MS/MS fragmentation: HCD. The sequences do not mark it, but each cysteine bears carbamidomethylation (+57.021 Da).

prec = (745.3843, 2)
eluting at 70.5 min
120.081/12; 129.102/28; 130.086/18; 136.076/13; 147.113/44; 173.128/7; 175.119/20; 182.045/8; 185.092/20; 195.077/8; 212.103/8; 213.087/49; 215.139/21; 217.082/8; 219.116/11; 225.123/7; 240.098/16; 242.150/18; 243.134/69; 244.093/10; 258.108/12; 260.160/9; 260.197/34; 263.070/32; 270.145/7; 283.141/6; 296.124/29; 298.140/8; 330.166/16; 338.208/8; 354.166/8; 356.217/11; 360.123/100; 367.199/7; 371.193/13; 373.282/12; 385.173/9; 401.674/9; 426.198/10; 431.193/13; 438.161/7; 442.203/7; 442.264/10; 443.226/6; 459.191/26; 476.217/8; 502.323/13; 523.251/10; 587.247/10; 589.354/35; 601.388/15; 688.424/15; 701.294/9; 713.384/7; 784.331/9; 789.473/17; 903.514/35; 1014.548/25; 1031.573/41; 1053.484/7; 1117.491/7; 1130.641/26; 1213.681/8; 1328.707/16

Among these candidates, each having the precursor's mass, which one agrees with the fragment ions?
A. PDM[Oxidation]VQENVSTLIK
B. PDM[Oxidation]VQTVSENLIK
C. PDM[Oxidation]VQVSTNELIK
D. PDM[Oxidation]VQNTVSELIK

Answer: D, PDM[Oxidation]VQNTVSELIK. Count of matched b and y ions: 11 for A, 11 for B, 12 for C and 16 for D.

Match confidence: 99%
Ion assignments: 129.102 is y1-18 | 130.086 is y1-17 | 147.113 is y1 | 185.092 is a2 | 195.077 is b2-18 | 213.087 is b2 | 215.139 is int. EL-28 | 217.082 is int. SE | 225.123 is int. EL-18 | 243.134 is int. EL | 260.197 is y2 | 263.070 is int. DM[Oxidation] | 296.124 is b3-64 | 330.166 is int. SEL | 338.208 is int. ELI-18 | 356.217 is int. ELI | 360.123 is b3 | 373.282 is y3 | 431.193 is a4 | 443.226 is int. VQNT | 459.191 is b4 | 502.323 is y4 | 523.251 is b5-64 | 587.247 is b5 | 589.354 is y5 | 688.424 is y6 | 701.294 is b6 | 713.384 is precursor-64(2+) | 784.331 is b7-18 | 789.473 is y7 | 903.514 is y8 | 1014.548 is y9-17 | 1031.573 is y9 | 1053.484 is b10-64 | 1117.491 is b10 | 1130.641 is y10 | 1213.681 is y11-64 | 1328.707 is y12-64